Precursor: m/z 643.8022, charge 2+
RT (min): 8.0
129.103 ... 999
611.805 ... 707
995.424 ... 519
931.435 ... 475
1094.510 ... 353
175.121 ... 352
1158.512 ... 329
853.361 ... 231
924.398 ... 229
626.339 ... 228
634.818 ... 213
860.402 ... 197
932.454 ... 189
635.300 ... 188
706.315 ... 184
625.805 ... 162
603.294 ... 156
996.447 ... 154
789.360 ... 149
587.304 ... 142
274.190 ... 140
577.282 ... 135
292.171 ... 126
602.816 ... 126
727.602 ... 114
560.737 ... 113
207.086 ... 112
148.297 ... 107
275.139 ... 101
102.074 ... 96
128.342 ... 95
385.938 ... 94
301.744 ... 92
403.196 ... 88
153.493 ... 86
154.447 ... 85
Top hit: KYAAM(+15.99)EAEMAR
Confidence in the match: 98%
Modifications: oxidation on M5; Calculated mass: 1285.5795 Da; Error: +8.0 ppm; Intensity explained: 50%; Cleavages seen: 7 of 10; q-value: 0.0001
Assigned peaks:
175.121: y1
275.139: b2-NH3
292.171: b2
577.282: y5
611.805: precursor-CH4SO²⁺
635.300: precursor-NH3²⁺
706.315: y6
789.360: y7-CH4SO
853.361: y7
860.402: y8-CH4SO
924.398: y8
931.435: y9-CH4SO
995.424: y9
1158.512: y10

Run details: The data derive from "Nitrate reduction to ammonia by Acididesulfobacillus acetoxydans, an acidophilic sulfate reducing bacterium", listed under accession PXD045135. The analysed material came from Acididesulfobacillus acetoxydans. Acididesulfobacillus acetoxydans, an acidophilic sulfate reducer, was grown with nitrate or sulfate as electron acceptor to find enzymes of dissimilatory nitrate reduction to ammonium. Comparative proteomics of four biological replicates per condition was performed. The sample: strain: DSM 29876; material: cells; medium: anoxic basal medium with glycerol and yeast extract; time: mid-exponential phase; treatment: nitrate as electron acceptor (20 mM nitrate). The digesting enzyme was trypsin. Data were collected with HCD fragmentation on Orbitrap Exploris 480.